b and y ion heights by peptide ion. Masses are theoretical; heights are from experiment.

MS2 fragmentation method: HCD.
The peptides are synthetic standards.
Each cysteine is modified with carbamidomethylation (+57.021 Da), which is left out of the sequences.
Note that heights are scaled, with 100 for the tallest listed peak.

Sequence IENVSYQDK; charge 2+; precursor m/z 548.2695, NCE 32
982.448, 48% "y8"
853.405, 100% "y7"
739.362, 30% "y6"
640.294, 91% "y5"
553.262, 31% "y4"
543.277, 1% "b5"
456.245, 3% "b4"
390.198, 23% "y3"
357.177, 32% "b3"
262.140, 21% "y2"
243.134, 76% "b2"
147.113, 7% "y1"

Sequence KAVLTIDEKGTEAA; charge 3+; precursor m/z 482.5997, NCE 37
998.588, 7% "b9"
870.493, 26% "b8"
820.368, 23% "y8"
741.451, 30% "b7"
705.341, 12% "y7"
626.424, 33% "b6"
578.832, 7% "b11++"
576.299, 21% "y6"
513.340, 100% "b5"
412.292, 100% "b4"
299.208, 79% "b3"
200.139, 33% "b2"
161.092, 100% "y2"

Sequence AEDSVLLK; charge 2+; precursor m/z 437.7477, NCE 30
803.451, 20% "y7"
674.408, 100% "y6"
559.381, 20% "y5"
472.349, 2% "y4"
373.281, 20% "y3"
316.114, 2% "b3"
260.197, 27% "y2"
201.087, 38% "b2"
147.113, 31% "y1"

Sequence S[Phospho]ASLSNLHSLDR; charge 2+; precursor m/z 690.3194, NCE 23
1205.520, 16% "b11"
1054.564, 22% "y9"
977.409, 6% "b9"
941.480, 99% "y8"
890.377, 23% "b8"
854.448, 39% "y7"
753.318, 8% "b7"
740.405, 20% "y6"
627.321, 63% "y5"
606.820, 71% "y11++"
571.302, 100% "y10++"
527.786, 41% "y9++"
526.191, 6% "b5"
490.262, 49% "y4"
471.244, 24% "y8++"
439.159, 6% "b4"
403.230, 17% "y3"
326.075, 22% "b3"
290.146, 12% "y2"
239.043, 8% "b2"
175.119, 28% "y1"